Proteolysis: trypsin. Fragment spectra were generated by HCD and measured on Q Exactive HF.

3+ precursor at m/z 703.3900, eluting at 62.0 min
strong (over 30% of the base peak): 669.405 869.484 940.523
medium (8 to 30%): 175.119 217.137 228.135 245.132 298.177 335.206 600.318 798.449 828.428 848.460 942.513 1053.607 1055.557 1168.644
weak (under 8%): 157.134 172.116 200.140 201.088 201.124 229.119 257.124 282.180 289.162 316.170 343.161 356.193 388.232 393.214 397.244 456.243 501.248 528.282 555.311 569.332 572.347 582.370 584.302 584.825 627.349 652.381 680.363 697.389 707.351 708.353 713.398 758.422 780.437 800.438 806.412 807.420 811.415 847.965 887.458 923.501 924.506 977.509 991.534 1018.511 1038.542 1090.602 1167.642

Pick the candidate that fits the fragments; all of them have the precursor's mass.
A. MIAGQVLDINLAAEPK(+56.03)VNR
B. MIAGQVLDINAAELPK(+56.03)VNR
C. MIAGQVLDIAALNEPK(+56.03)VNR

A
Ion types: b and y; matched: 19 for A, 15 for B and 14 for C.

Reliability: high
Ions assigned:
y5+ 669.405
y7+ 869.484
y8+ 940.523
a2+ 217.137
y6+ 798.449
b8+ 828.428
y5++ 335.206
b10+ 1055.557
b6+ 600.318
b2+ 245.132
y1+ 175.119
y9+ 1053.607
internal QV 228.135
b11+ 1168.644
y3+ 388.232
y5-NH3+ 652.381
y10+ 1167.642
y4+ 572.347
y2+ 289.162
b5+ 501.248
internal QVLD 456.243
precursor-H2O+++ 697.389
b7+ 713.398
internal AE 201.088
internal PK(+56.03) 282.180
internal AGQ 257.124
internal QV-CO 200.140
internal LD-CO 201.124
internal DIN 343.161
b9-H2O+ 923.501
internal LD 229.119
y6-H2O+ 780.437
internal AGQV 356.193
a8+ 800.438
b3+ 316.170